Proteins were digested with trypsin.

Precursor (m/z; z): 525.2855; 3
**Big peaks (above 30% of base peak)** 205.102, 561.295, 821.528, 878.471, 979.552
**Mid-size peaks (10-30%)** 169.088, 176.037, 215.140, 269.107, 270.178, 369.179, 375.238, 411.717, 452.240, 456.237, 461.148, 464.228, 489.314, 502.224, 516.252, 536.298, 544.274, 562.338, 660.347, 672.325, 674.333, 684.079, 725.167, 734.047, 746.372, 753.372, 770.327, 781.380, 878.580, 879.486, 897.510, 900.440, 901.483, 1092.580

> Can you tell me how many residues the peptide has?
The peptide has 14 residues.

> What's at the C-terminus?
The residue is arginine (R).

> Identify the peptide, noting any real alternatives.
1. QAPANLTGFLWSLR (99%)

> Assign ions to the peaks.
375.24,y(3)
464.23,b(5)-H2O
544.27,y(4)-NH3
561.30,y(4)
753.37,b(8)
878.47,y(7)
879.49,y(7) iso1
900.44,b(9)
979.55,y(8)
1092.58,y(9)